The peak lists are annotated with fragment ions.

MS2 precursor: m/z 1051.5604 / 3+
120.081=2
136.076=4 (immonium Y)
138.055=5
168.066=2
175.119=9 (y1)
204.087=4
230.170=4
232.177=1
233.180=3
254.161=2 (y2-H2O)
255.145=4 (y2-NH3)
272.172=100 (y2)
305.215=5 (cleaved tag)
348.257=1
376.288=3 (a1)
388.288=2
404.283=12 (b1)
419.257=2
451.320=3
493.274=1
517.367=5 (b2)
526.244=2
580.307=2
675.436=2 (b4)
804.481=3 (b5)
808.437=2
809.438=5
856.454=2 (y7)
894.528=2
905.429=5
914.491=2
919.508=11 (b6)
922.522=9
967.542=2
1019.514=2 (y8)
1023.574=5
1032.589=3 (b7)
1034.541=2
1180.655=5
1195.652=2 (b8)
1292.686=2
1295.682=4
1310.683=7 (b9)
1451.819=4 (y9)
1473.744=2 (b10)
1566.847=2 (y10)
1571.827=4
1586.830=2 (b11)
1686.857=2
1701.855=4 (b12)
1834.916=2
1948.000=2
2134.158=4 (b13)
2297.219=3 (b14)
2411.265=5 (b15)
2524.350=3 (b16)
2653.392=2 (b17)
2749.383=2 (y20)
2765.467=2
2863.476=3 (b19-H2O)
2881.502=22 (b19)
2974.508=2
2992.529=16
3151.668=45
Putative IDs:
* [TMTpro]-VLGTEDLYDYIDK[TMTpro]YNIELDPR | 99%
Elemental formula: C131[13C]14H224N28[15N]4O45; Error: +0.6 ppm; Share of listed intensity explained: 61%; Order not fixed by the main ion series: G3-T4, L18-D19

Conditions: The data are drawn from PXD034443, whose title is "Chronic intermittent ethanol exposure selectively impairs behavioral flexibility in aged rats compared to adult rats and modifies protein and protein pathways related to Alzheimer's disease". The material is from Rattus norvegicus. Sample conditions: material: hippocampus; time: aged (70 weeks old at start); tmt mix: ethanol gavage and water gavage rats; fraction: 1. Digestion enzyme: trypsin. The peptides were measured on Q Exactive HF.